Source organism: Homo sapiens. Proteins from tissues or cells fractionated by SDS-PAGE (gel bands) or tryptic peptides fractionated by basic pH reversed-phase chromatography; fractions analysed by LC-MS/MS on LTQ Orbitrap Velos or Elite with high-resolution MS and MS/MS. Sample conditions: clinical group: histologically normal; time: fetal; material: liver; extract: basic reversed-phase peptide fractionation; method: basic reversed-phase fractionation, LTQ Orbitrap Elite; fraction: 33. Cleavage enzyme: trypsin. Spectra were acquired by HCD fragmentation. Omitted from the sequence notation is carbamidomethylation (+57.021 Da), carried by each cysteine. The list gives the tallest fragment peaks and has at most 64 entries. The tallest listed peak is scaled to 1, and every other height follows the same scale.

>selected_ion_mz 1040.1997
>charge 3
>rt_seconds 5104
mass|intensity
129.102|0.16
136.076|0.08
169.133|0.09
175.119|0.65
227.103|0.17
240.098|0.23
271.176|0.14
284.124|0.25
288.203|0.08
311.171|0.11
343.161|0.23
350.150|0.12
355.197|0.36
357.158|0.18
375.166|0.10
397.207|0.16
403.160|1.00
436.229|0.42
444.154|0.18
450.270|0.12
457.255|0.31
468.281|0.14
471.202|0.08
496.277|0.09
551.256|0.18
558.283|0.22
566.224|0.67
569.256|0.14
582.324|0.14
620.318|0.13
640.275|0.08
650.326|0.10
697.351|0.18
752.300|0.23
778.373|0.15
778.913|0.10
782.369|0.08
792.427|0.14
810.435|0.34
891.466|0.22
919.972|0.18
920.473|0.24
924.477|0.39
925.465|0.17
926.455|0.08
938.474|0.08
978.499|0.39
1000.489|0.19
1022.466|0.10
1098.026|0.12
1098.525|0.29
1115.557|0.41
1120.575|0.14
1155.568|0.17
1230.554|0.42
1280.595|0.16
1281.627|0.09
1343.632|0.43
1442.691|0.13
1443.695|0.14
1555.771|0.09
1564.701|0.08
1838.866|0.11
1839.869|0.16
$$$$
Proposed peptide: LGGDPEKINPVCPADLVIDHSIQVDFNR
Confidence: 0.99
Modified residues: only the fixed ones | Chemical formula: C136H216N38O44S | Mass error: +7.0 ppm | Species: Homo sapiens | Measured neutral mass: 3117.577 Da
What each peak is: y1 at 175.119 | int(PAD) at 284.124 | int(NPV) at 311.171 | b4 at 343.161 | int(PEK) at 355.197 | int(PVC) at 357.158 | b8-NH3^2+ at 397.207 | y3 at 436.229 | int(CPAD) at 444.154 | int(PEKI) at 468.281 | int(NPVC) at 471.202 | int(PADLV) at 496.277 | y4 at 551.256 | y9^2+ at 558.283 | b6 at 569.256 | int(PEKIN) at 582.324 | int(PVCPAD) at 640.275 | y5 at 650.326 | b7 at 697.351 | b15^2+ at 782.369 | b8-H2O at 792.427 | b8 at 810.435 | y7 at 891.466 | y16^2+ at 919.972 | y16^2+ iso1 at 920.473 | b9 at 924.477 | y8 at 978.499 | y9-NH3 at 1098.525 | y9 at 1115.557